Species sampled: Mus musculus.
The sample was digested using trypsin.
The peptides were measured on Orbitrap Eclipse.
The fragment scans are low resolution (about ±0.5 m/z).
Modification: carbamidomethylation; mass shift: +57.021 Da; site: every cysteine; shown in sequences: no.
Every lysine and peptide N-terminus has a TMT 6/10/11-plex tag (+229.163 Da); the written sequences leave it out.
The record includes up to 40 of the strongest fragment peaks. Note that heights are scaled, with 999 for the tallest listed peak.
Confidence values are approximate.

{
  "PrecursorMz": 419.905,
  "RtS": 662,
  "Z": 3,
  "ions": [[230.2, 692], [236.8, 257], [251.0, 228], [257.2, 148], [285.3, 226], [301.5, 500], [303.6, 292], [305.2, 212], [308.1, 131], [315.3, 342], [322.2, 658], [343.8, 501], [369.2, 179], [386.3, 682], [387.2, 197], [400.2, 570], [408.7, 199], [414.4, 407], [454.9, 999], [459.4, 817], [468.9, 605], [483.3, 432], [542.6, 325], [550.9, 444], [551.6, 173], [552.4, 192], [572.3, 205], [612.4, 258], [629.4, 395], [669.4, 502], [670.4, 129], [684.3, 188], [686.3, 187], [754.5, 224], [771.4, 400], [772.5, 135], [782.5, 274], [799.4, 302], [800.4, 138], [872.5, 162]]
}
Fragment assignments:
230.2	y3²⁺
251.0	b2²⁺
305.2	y2-NH3
315.3	y5²⁺ or b3²⁺
322.2	y2
343.8	b4²⁺
386.3	b1
387.2	b1 M+1
400.2	b5²⁺
459.4	y3
468.9	b6²⁺
483.3	b2-NH3
542.6	b7²⁺
572.3	y4
612.4	b3-NH3 or y5-NH3
629.4	y5 or b3
686.3	b4
782.5	b5-NH3
799.4	b5
800.4	b5 M+1
872.5	y7
Assignment: RNEGLHFR
Confidence: almost certain, 99%
Intensity explained: 59%; Cleavages seen: 6 of 7; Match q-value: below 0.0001; From protein: Sucrase-isomaltase, intestinal (Sis, F8VQM5); Organism: Mus musculus